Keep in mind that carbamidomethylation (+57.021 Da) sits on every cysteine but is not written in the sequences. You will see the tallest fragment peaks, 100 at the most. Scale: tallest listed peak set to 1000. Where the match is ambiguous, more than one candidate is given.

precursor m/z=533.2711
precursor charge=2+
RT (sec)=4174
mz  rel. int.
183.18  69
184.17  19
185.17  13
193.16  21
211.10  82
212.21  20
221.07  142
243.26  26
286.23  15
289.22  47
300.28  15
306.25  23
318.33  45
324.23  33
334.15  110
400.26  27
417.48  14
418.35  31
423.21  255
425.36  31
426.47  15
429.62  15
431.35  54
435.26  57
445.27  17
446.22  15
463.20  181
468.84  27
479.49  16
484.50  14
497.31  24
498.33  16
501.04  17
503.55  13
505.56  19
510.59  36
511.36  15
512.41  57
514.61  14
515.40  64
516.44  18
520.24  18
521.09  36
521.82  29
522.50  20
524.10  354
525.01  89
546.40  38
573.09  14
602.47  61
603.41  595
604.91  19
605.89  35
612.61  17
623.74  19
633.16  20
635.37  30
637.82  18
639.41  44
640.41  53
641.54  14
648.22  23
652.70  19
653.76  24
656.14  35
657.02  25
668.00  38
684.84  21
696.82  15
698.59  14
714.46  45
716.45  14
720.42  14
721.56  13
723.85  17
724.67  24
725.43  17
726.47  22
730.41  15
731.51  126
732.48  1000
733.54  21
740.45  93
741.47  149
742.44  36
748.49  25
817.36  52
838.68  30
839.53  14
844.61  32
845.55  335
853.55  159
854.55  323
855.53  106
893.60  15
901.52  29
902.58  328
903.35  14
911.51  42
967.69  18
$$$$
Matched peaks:
318.33 y2
431.35 y3
546.40 y4
603.41 y5
732.48 y6
845.55 y7
423.21 y7^2+
902.58 y8
221.07 b2
334.15 b3
463.20 b4
635.37 b6
748.49 b7
911.51 b8
714.46 y6-18
193.16 a2
306.25 a3
435.26 a4
524.10 p-18^2+
733.54 y6 iso1
Candidates, best first:
* YGIEGDLYK[+8.0142] | 0.99
Intensity explained: 56% | Protein's organism: Staphylococcus aureus | Neutral mass: 1064.528 Da

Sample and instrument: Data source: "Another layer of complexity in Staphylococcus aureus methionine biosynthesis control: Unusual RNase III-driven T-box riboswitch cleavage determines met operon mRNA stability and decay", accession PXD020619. The sample analysed here came from Staphylococcus aureus subsp. aureus str. Newman. Digestion protease: trypsin. Fragment ions were generated by CID. The fragment scans are low resolution (about ±0.5 m/z).